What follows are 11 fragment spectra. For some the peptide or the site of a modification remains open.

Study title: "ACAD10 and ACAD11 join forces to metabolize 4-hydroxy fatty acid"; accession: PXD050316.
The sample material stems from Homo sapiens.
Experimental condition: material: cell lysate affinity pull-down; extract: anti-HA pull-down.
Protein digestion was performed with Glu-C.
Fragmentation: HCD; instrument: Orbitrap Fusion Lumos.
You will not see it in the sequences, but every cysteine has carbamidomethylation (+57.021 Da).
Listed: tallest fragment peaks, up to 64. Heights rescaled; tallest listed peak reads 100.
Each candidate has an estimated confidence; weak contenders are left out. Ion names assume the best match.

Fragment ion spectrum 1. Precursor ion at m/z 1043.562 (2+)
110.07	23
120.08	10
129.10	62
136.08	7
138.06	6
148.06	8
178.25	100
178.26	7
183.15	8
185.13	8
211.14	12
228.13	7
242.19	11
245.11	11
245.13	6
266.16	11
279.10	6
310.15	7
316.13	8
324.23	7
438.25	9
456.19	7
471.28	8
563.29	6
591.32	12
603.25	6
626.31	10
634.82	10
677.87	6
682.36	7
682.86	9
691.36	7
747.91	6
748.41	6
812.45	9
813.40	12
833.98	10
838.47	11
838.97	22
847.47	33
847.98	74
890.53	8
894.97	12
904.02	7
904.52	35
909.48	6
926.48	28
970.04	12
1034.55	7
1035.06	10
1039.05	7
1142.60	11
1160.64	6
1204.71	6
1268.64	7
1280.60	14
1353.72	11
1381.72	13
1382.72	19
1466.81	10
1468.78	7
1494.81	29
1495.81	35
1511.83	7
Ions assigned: 148.06 -> y1 | 279.10 -> y2 | 591.32 -> y5 | 316.13 -> b2 | 813.40 -> b6 | 926.48 -> b7 | 1268.64 -> b11 | 634.82 -> b11 2+ | 1381.72 -> b12 | 691.36 -> b12 2+ | 1494.81 -> b13 | 747.91 -> b13 2+ | 847.47 -> b15 2+ | 904.02 -> b16 2+ | 626.31 -> b11-NH3 2+ | 682.36 -> b12-H2O 2+ | 838.47 -> b15-H2O 2+ | 838.97 -> b15-NH3 2+ | 1353.72 -> a12 | 1466.81 -> a13 | 1034.55 -> p-NH3 2+ | 682.86 -> b12-H2O 2+ iso1 | 748.41 -> b13 2+ iso1 | 847.98 -> b15 2+ iso1 | 904.52 -> b16 2+ iso1 | 1035.06 -> p-NH3 2+ iso1 | 1382.72 -> b12 iso1 | 1495.81 -> b13 iso1
Best match: WEVQNRIPSGTILKALME with an M+1 precursor
Assignment confidence: high

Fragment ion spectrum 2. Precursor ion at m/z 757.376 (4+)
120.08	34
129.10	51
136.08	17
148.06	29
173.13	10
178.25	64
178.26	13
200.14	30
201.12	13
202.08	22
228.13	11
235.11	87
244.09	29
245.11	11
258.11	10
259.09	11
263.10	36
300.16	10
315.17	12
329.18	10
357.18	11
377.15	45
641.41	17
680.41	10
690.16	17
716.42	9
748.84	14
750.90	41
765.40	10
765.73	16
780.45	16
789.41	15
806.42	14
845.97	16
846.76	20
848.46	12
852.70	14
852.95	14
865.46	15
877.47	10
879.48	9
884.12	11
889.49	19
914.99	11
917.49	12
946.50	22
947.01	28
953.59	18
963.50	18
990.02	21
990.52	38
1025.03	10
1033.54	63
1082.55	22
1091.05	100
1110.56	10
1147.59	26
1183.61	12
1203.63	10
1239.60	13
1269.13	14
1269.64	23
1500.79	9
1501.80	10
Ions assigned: 716.42 -> y12 2+ | 780.45 -> y13 2+ | 845.97 -> y14 2+ | 889.49 -> y15 2+ | 946.50 -> y16 2+ | 990.02 -> y17 2+ | 1033.54 -> y18 2+ | 1091.05 -> y19 2+ | 1147.59 -> y20 2+ | 765.40 -> y20 3+ | 1269.13 -> y23 2+ | 884.12 -> y24 3+ | 263.10 -> b2 | 377.15 -> b3 | 1025.03 -> y18-NH3 2+ | 1082.55 -> y19-NH3 2+ | 235.11 -> a2 | 200.14 -> internal NL-CO | 202.08 -> internal SN | 228.13 -> internal NL | 244.09 -> internal GDA | 300.16 -> internal DAL | 357.18 -> internal LGDA | 120.08 -> Imm-F | 765.73 -> y20 3+ iso1 | 947.01 -> y16 2+ iso1 | 990.52 -> y17 2+ iso1 | 1269.64 -> y23 2+ iso1
Best match: DFNLGDALDSSNSMQTIQKTTTRRIVD
Assignment confidence: fairly high

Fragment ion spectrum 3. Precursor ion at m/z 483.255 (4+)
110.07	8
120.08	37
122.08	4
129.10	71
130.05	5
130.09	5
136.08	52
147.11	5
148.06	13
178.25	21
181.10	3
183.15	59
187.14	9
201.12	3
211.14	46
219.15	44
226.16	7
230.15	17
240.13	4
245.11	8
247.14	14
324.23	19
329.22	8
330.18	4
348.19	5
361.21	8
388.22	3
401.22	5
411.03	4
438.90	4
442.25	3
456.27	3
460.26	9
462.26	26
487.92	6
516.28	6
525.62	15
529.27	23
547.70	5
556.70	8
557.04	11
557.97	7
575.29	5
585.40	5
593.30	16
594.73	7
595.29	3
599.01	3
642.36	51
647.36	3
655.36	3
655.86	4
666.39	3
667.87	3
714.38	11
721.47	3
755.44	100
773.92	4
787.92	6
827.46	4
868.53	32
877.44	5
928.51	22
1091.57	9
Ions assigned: 361.21 -> y3 | 462.26 -> y4 | 593.30 -> y5 | 247.14 -> b2 | 348.19 -> b3 | 575.29 -> y5-H2O | 330.18 -> b3-H2O | 219.15 -> a2 | 329.22 -> internal TKV | 460.26 -> internal MTKV | 120.08 -> Imm-F | 136.08 -> Imm-Y
Best match: FVTIKKDVDGAYMTKVD
Assignment confidence: fairly high

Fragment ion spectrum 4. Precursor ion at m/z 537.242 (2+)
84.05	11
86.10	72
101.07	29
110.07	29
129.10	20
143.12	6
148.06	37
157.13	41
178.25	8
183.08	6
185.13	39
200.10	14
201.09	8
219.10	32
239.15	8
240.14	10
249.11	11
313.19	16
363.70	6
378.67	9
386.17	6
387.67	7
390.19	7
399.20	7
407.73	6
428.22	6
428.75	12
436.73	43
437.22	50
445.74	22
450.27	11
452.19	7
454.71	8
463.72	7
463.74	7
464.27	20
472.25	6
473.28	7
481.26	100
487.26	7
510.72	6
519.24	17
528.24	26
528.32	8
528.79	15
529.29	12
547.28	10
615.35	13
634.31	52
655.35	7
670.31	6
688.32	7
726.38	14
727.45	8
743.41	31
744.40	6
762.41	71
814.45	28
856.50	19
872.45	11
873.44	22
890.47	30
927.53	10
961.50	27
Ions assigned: 148.06 -> y1 | 249.11 -> y2 | 386.17 -> y3 | 387.67 -> y6 2+ | 437.22 -> b4 | 688.32 -> b6 | 463.72 -> b8 2+ | 378.67 -> y6-H2O 2+ | 670.31 -> b6-H2O | 454.71 -> b8-H2O 2+ | 528.24 -> p-H2O 2+ | 84.05 -> Imm-E-H2O | 86.10 -> Imm-L/I | 110.07 -> Imm-H
Best match: EGLHNHHTE
Assignment confidence: low

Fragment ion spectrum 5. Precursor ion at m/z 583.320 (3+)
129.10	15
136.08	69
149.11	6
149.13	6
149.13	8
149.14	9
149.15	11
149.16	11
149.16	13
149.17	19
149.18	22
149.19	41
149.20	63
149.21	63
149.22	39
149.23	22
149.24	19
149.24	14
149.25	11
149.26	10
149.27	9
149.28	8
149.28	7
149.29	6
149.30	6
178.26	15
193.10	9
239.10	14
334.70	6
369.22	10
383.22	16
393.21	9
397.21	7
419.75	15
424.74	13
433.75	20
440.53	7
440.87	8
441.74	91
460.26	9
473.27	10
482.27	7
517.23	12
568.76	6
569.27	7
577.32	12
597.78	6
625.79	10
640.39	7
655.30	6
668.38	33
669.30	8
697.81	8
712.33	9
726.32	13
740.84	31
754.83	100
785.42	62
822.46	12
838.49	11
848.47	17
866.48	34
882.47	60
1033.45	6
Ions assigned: 785.42 -> y9 | 393.21 -> y9 2+ | 882.47 -> y10 | 441.74 -> y10 2+ | 668.38 -> b7 | 334.70 -> b7 2+ | 383.22 -> b8 2+ | 866.48 -> b9 | 433.75 -> b9 2+ | 482.27 -> b10 2+ | 848.47 -> b9-H2O | 424.74 -> b9-H2O 2+ | 473.27 -> b10-H2O 2+ | 640.39 -> a7 | 838.49 -> a9 | 577.32 -> p-H2O 3+
Best match: SPRKGAAPTPPGKTGPSAA
Assignment confidence: low

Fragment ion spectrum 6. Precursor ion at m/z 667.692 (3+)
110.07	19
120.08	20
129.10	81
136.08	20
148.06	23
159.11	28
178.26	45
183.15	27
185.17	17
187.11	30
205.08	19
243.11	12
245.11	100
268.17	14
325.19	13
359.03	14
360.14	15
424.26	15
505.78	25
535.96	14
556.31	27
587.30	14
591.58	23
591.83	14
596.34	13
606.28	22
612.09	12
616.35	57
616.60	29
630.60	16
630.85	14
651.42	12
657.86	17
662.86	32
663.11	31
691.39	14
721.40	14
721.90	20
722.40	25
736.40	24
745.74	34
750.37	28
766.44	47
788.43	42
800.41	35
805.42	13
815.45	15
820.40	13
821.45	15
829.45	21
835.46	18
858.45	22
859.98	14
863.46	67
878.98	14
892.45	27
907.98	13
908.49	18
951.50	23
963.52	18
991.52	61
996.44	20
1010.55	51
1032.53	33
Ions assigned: -
Best match: unknown

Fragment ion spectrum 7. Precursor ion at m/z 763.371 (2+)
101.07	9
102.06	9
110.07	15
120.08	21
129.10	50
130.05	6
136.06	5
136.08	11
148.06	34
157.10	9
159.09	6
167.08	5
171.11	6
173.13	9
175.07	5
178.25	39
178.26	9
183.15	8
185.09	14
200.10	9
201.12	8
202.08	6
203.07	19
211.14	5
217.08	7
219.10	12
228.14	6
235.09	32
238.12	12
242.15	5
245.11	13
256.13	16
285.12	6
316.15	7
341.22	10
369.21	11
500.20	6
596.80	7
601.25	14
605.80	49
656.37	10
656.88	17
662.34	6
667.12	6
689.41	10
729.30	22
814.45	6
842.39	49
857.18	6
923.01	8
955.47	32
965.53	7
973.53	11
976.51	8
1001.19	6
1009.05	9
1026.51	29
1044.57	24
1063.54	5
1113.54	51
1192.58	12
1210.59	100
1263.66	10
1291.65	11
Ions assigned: -
Best match: no confident match

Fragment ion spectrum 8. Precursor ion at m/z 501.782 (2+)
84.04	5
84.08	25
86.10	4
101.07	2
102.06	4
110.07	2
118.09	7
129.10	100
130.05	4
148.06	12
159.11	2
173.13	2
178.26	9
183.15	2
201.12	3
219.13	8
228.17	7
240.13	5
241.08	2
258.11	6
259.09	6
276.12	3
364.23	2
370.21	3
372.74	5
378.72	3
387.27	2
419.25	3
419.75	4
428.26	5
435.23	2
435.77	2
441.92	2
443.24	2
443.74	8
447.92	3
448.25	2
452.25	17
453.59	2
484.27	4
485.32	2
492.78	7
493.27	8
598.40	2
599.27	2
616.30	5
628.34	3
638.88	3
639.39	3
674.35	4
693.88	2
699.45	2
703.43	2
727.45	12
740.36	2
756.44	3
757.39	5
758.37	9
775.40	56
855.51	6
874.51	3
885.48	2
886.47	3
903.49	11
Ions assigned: 148.06 -> y1 | 276.12 -> y2 | 674.35 -> y5 | 775.40 -> y6 | 903.49 -> y7 | 452.25 -> y7 2+ | 228.17 -> b2 | 485.32 -> b4 | 598.40 -> b5 | 727.45 -> b6 | 364.23 -> b6 2+ | 855.51 -> b7 | 428.26 -> b7 2+ | 130.05 -> y1-H2O | 258.11 -> y2-H2O | 259.09 -> y2-NH3 | 757.39 -> y6-H2O | 758.37 -> y6-NH3 | 885.48 -> y7-H2O | 886.47 -> y7-NH3 | 443.24 -> y7-H2O 2+ | 443.74 -> y7-NH3 2+ | 419.25 -> b7-H2O 2+ | 419.75 -> b7-NH3 2+ | 699.45 -> a6 | 492.78 -> p-H2O 2+ | 493.27 -> p-NH3 2+ | 84.04 -> Imm-E-H2O | 84.08 -> Imm-K-NH3 | 86.10 -> Imm-L/I | 101.07 -> Imm-Q | 102.06 -> Imm-E
Best match: VKTRLEQE
Assignment confidence: high

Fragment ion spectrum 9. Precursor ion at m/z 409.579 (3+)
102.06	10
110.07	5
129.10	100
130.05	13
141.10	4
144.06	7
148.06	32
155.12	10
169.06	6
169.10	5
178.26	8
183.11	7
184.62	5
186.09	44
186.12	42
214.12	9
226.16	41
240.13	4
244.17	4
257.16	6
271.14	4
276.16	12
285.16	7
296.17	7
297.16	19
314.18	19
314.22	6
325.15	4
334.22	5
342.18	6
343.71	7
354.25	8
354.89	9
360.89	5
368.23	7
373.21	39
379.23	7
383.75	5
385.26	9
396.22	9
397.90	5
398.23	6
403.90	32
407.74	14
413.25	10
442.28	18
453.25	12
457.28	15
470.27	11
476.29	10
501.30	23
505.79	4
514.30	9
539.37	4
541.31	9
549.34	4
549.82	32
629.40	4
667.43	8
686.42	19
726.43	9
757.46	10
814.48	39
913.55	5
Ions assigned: 148.06 -> y1 | 276.16 -> y2 | 373.21 -> y3 | 501.30 -> y4 | 629.40 -> y5 | 686.42 -> y6 | 343.71 -> y6 2+ | 757.46 -> y7 | 379.23 -> y7 2+ | 814.48 -> y8 | 407.74 -> y8 2+ | 913.55 -> y9 | 457.28 -> y9 2+ | 514.30 -> y10 2+ | 549.82 -> y11 2+ | 314.18 -> b3 | 413.25 -> b4 | 470.27 -> b5 | 541.31 -> b6 | 726.43 -> b8 | 476.29 -> b10 2+ | 130.05 -> y1-H2O | 505.79 -> y10-NH3 2+ | 183.11 -> b2-NH3 | 296.17 -> b3-H2O | 297.16 -> b3-NH3 | 396.22 -> b4-NH3 | 453.25 -> b5-NH3 | 385.26 -> a4 | 442.28 -> a5 | 403.90 -> p-NH3 3+ | 186.09 -> internal AN | 186.12 -> internal GK | 214.12 -> internal NV | 226.16 -> internal KP | 257.16 -> internal AGK | 271.14 -> internal NVG | 285.16 -> internal ANV | 314.22 -> internal GKK | 342.18 -> internal ANVG | 354.25 -> internal KKP | 102.06 -> Imm-E
Best match: KANVGAGKKPKE
Assignment confidence: high

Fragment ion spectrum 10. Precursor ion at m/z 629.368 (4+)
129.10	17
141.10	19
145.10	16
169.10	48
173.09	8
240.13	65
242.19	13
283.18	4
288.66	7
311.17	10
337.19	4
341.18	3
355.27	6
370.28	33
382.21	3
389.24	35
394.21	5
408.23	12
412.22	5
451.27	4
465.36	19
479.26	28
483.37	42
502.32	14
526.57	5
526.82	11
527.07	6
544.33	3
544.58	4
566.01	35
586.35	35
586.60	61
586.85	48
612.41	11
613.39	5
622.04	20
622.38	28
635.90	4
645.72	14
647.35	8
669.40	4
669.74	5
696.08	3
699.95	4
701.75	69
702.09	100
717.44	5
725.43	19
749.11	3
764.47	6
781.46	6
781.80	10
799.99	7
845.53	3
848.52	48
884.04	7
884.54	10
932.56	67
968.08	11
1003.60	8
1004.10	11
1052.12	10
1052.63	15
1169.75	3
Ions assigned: 717.44 -> y7 | 845.53 -> y8 | 1169.75 -> y11 | 635.90 -> y12 2+ | 699.95 -> y13 2+ | 764.47 -> y14 2+ | 799.99 -> y15 2+ | 848.52 -> y16 2+ | 566.01 -> y16 3+ | 884.04 -> y17 2+ | 932.56 -> y18 2+ | 622.04 -> y18 3+ | 968.08 -> y19 2+ | 645.72 -> y19 3+ | 1003.60 -> y20 2+ | 669.40 -> y20 3+ | 1052.12 -> y21 2+ | 701.75 -> y21 3+ | 725.43 -> y22 3+ | 749.11 -> y23 3+ | 781.46 -> y24 3+ | 586.35 -> y24 4+ | 173.09 -> b2 | 341.18 -> b4 | 412.22 -> b5 | 394.21 -> b5-H2O | 145.10 -> a2 | 240.13 -> internal APA | 311.17 -> internal APAA | 337.19 -> internal PAAP | 408.23 -> internal PAAPA | 479.26 -> internal PAAPAA | 586.60 -> y24 4+ iso1 | 586.85 -> y24 4+ iso2 | 622.38 -> y18 3+ iso1 | 669.74 -> y20 3+ iso1 | 702.09 -> y21 3+ iso1 | 781.80 -> y24 3+ iso1 | 884.54 -> y17 2+ iso1 | 1004.10 -> y20 2+ iso1 | 1052.63 -> y21 2+ iso1
Best match: TAPAAPAAPAPAEKTPVKKKARKSAG
Assignment confidence: high

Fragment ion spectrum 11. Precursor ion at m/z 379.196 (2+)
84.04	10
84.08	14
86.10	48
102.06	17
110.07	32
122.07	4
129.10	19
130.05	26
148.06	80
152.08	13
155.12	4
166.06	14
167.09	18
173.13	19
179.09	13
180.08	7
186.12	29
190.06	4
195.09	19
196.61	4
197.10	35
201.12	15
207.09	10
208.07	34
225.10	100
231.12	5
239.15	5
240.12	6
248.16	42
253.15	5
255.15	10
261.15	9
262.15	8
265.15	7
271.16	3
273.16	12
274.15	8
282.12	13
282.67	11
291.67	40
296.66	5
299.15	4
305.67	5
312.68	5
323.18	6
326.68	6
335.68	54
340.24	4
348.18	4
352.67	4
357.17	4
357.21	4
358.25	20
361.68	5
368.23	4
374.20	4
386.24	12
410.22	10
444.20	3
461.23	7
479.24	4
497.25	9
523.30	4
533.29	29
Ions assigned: 148.06 -> y1 | 261.15 -> y2 | 348.18 -> y3 | 533.29 -> y5 | 335.68 -> y6 2+ | 225.10 -> b2 | 282.12 -> b3 | 410.22 -> b4 | 497.25 -> b5 | 305.67 -> b6 2+ | 130.05 -> y1-H2O | 326.68 -> y6-H2O 2+ | 207.09 -> b2-H2O | 196.61 -> b4-H2O 2+ | 479.24 -> b5-H2O | 240.12 -> b5-H2O 2+ | 296.66 -> b6-H2O 2+ | 197.10 -> a2 | 167.09 -> internal HG-CO | 173.13 -> internal SL-CO | 186.12 -> internal GK | 195.09 -> internal HG | 201.12 -> internal SL | 255.15 -> internal GKS-H2O | 273.16 -> internal GKS | 323.18 -> internal HGK | 386.24 -> internal GKSL | 84.04 -> Imm-E-H2O | 84.08 -> Imm-K-NH3 | 86.10 -> Imm-L/I | 102.06 -> Imm-E | 110.07 -> Imm-H
Best match: SHGKSLE
Assignment confidence: high